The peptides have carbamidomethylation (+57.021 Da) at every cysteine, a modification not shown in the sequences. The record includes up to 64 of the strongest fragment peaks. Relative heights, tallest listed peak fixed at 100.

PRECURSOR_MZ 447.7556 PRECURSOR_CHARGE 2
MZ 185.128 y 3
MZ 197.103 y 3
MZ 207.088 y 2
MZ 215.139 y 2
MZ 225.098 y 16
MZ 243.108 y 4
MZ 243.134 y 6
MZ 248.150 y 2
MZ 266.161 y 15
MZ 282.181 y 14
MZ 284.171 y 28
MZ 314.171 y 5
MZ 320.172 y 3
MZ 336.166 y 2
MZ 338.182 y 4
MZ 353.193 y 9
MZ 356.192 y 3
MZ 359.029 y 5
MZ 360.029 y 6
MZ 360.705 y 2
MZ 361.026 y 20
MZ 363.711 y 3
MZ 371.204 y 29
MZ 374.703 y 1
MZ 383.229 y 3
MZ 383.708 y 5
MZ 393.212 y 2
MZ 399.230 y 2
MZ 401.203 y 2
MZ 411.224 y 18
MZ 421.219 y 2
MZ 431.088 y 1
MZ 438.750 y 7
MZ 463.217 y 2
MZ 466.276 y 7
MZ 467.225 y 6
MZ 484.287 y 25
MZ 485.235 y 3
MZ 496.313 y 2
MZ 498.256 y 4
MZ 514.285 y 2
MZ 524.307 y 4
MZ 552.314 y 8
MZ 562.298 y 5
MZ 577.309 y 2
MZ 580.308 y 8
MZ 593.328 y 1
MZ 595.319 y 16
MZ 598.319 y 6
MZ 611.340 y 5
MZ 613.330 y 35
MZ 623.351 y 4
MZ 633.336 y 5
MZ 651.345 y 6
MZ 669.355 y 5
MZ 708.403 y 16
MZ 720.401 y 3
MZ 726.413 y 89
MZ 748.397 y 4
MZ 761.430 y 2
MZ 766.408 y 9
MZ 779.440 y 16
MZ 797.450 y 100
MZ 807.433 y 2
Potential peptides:
1) PALEISHK, secure
PTMs: none; Molecular formula: C40H67N11O12; Monoisotopic mass: 893.4971 Da; Precursor error: -0.5 ppm; Species: Chaetomium thermophilum; Observed mass: 893.497 Da; Order taken from the database: none
Annotation: 284.171 [y2] | 371.204 [y3] | 484.287 [y4] | 613.330 [y5] | 726.413 [y6] | 363.711 [y6(2+)] | 797.450 [y7] | 399.230 [y7(2+)] | 282.181 [b3] | 411.224 [b4] | 524.307 [b5] | 611.340 [b6] | 748.397 [b7] | 374.703 [b7(2+)] | 266.161 [y2-H2O] | 353.193 [y3-H2O] | 466.276 [y4-H2O] | 595.319 [y5-H2O] | 708.403 [y6-H2O] | 779.440 [y7-H2O] | 393.212 [b4-H2O] | 593.328 [b6-H2O] | 383.229 [a4] | 496.313 [a5] | 720.401 [a7] | 438.750 [parent-H2O(2+)] | 185.128 [internal-AL] | 197.103 [internal-SH-CO] | 207.088 [internal-SH-H2O] | 215.139 [internal-LE-CO] | 225.098 [internal-SH] | 243.134 [internal-LE] | 314.171 [internal-ALE] | 320.172 [internal-ISH-H2O] | 338.182 [internal-ISH] | 467.225 [internal-EISH]

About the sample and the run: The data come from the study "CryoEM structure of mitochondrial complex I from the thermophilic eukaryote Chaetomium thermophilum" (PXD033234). Organism of origin: Thermochaetoides thermophila. The sample: material: purified mitochondrial complex I. The enzyme used for digestion was trypsin. Recorded with HCD fragmentation (instrument: Orbitrap Fusion Lumos).